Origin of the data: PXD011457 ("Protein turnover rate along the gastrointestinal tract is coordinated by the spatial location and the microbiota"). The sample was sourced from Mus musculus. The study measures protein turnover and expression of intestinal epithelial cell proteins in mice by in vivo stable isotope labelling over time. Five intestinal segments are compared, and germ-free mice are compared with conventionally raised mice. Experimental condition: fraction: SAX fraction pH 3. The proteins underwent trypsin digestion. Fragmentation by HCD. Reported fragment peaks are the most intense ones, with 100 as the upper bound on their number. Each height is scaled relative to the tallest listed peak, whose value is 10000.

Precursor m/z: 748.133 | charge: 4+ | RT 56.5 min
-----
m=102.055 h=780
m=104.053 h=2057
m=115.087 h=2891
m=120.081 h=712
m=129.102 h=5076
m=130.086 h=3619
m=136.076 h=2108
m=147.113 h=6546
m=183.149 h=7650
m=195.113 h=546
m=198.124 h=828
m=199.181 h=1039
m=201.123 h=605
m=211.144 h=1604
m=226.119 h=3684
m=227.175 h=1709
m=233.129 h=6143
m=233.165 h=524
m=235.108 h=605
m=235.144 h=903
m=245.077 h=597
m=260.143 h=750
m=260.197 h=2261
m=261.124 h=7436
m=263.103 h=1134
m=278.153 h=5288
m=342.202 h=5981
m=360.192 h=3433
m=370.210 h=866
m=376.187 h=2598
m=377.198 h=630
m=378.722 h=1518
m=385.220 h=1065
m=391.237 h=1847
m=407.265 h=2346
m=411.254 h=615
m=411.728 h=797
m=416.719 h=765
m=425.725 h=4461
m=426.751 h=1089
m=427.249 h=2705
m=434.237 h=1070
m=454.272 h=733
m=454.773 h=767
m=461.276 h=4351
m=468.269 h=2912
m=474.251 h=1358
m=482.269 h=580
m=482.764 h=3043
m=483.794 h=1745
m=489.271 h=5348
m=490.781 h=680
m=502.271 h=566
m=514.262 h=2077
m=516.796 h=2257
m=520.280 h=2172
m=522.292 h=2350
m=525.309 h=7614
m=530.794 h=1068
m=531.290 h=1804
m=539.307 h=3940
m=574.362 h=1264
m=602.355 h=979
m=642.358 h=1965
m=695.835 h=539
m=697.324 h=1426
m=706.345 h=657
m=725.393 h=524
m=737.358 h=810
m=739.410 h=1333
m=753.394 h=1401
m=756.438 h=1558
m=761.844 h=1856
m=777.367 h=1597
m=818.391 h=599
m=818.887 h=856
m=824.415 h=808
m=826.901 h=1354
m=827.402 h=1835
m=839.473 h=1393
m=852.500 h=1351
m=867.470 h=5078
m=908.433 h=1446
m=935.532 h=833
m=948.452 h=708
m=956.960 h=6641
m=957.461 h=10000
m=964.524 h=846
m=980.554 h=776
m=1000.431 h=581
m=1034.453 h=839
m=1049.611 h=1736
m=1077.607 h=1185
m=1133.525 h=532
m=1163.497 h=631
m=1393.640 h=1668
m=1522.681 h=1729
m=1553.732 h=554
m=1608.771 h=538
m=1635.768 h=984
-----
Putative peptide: IDREKPQPIPYVYGSRGPTEADELMK (99%)
Modified residues: none | Monoisotopic mass: 2988.5015 Da | Bond coverage: 16 of 25 | Source protein: Glucose-6-phosphate 1-dehydrogenase X (G6pdx, Q00612) | Stretches of unproven order: I1-R3, G14-E20, A21-D22
Matched peaks: immonium E (102.055); immonium M (104.053); y(1)-18 (129.102); y(1)-17 (130.086); immonium Y (136.076); y(1) (147.113); a(2) (201.123); y(2)-18 (260.143); y(2)-17 (261.124); y(2) (278.153); internal PYV (360.192); b(6)^2+ (370.210); b(3) (385.220); y(3) (391.237); b(7)-17^2+ (425.725); b(7)^2+ (434.237); b(8)-17^2+ (474.251); b(8)^2+ (482.764); y(4)-18 (502.271); b(4) (514.262); y(4) (520.280); b(9)-17^2+ (530.794); b(9)^2+ (539.307); b(5) (642.358); y(13)^2+ (695.835); y(6) (706.345); b(6) (739.410); y(14)^2+ (777.367); y(15)-17^2+ (818.391); y(15)-17^2+ isotope (818.887); y(15)^2+ (826.901); y(15)^2+ isotope (827.402); a(7) (839.473); b(7) (867.470); y(16)^2+ (908.433); y(17)-17^2+ (948.452); y(17)^2+ (956.960); y(17)^2+ isotope (957.461); b(8) (964.524); a(9) (1049.611); b(9) (1077.607); y(14) (1553.732); y(15)-17 (1635.768)